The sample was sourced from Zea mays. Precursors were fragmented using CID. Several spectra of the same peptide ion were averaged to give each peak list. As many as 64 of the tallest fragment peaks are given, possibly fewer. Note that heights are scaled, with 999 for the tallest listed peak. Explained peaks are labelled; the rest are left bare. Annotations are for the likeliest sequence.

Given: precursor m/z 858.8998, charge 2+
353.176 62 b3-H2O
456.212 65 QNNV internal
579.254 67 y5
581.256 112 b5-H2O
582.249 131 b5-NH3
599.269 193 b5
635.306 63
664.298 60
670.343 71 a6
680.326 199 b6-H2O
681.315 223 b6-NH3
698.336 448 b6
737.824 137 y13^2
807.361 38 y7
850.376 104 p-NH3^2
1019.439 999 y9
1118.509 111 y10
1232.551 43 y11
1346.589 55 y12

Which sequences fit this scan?
EIQNNVPDDIEESSK
Confidence: 0.99

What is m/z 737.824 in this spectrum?
That peak, m/z 737.824, is y13^2: the last 13 residues (QNNVPDDIEESSK), charge 2+.